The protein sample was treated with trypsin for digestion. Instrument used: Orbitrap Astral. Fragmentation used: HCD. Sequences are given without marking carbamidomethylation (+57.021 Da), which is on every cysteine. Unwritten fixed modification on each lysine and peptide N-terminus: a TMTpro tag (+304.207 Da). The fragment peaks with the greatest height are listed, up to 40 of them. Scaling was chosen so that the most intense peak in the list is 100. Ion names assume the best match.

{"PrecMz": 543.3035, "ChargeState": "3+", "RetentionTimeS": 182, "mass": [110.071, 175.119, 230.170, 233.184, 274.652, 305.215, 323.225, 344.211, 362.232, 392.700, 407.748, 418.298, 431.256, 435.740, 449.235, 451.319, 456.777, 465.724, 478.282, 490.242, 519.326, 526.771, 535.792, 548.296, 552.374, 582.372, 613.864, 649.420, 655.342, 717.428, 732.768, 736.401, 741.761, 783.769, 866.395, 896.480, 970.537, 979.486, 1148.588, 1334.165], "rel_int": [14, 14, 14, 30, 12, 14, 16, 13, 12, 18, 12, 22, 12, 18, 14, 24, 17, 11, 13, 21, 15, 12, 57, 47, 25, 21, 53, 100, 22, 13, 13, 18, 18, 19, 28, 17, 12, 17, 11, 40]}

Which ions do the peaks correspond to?
- 451.319: y1
- 552.374: y2
- 649.420: y3
- 362.232: b1
- 548.296: b3
- 866.395: b6
- 979.486: b7
- 305.215: cleaved tag

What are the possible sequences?
1. GADM[Oxidation]NGLPTK, firm

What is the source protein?
UPF0729 protein C18orf32 (C18orf32, Q8TCD1), residues 56 to 65.

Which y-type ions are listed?
y1, y2 and y3.